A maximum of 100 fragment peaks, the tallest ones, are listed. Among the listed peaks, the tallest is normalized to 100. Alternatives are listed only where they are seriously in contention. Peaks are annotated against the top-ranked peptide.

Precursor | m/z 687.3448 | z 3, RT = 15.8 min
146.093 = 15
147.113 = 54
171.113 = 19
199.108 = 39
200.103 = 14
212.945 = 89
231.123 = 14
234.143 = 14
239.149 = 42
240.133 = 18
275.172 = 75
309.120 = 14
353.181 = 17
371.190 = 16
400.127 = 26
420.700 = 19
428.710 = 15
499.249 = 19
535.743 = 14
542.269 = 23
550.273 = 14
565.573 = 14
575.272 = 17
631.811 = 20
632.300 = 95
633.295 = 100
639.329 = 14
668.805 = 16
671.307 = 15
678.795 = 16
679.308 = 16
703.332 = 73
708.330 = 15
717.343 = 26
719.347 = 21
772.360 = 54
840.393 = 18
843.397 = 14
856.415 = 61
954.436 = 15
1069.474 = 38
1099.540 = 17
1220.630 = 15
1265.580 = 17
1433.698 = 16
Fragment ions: 147.113 is y1, 275.172 is y3, 575.272 is y7, 632.300 is y8, 703.332 is y9, 840.393 is y10, 420.700 is y10 2+, 954.436 is y11, 1069.474 is y12, 1265.580 is y14, 633.295 is y14 2+, 668.805 is y15 2+, 1433.698 is y16, 717.343 is y16 2+, 199.108 is b2, 371.190 is b4, 499.249 is b5, 1220.630 is b12, 708.330 is y16-H2O 2+, 353.181 is b4-H2O, 171.113 is a2, 200.103 is internal-AQ
Putative IDs:
  TPTAQKPAPVN[Deamidated]NHAGGAGDGAK 85%
  TPTAQKPAPVNN[Deamidated]HAGGAGDGAK 15%
These differ only in where the modification sits.
PTMs: deamidation on N11; Molecular formula: C86H138N28O31; Theoretical neutral mass: 2059.0083 Da; Precursor error: +2.1 ppm; Explained intensity: 57%; Backbone bonds with an ion: 14 of 21; Source protein: Microtubule-associated protein RP/EB family member 1 (DPMN_155014, A0A9D4J7I1); Protein's organism: Dreissena polymorpha; Order taken from the database: T1-P2, T3-A4, P9-V10, G16-D19, G20-A21

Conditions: The sample was prepared from Dreissena polymorpha. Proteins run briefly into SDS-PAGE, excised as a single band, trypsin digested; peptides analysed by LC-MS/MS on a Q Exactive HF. The proteins were cleaved with trypsin.